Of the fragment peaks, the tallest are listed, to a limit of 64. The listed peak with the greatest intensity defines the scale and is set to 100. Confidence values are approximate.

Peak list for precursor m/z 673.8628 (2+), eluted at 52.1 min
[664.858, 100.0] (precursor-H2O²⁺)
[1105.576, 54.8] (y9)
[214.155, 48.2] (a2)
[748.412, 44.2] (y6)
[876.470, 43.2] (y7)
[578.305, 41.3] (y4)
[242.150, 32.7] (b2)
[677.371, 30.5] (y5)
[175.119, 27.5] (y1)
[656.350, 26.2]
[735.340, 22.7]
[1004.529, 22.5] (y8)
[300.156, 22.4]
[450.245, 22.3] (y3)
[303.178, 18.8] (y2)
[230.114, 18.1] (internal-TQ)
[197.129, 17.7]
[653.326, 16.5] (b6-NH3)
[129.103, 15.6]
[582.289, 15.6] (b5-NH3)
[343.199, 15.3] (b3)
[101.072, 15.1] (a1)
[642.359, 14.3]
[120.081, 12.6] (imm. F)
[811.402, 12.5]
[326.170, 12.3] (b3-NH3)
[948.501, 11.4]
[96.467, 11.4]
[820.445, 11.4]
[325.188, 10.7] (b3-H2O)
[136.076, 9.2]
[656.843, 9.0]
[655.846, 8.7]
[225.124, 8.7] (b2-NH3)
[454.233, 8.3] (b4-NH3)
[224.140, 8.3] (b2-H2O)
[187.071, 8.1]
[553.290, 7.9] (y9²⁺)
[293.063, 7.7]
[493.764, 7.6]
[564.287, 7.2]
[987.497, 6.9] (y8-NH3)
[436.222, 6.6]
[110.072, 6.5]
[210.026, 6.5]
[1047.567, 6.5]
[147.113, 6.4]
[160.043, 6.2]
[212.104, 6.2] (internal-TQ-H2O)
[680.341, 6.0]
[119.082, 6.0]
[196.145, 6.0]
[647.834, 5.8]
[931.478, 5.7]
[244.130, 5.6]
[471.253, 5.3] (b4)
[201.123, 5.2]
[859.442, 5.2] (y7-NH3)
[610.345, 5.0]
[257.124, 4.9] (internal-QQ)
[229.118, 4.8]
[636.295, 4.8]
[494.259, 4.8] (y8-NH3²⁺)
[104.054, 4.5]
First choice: QLTQQAVQFQR, firm
Molecular formula: C58H95N19O18
Calculated monoisotopic mass: 1345.7102 Da
Mass error: +0.6 ppm
Share of listed intensity explained: 68%
Backbone bonds with an ion: 9 of 10
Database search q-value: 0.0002
From protein: Clu-1 (WBGene00090492, A0A2A6BQ33)
Position in protein: 1147-1157
Protein's organism: Pristionchus pacificus

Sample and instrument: Organisms in this study: Caenorhabditis briggsae and Pristionchus pacificus. Recorded for this sample: material: whole animals (gravid adults); genotype: wild type; treatment: IgG control (rabbit IgG); time: adult; extract: immunoprecipitation. Digestion of the proteins employed trypsin. Spectra were recorded on Q Exactive Plus using HCD fragmentation.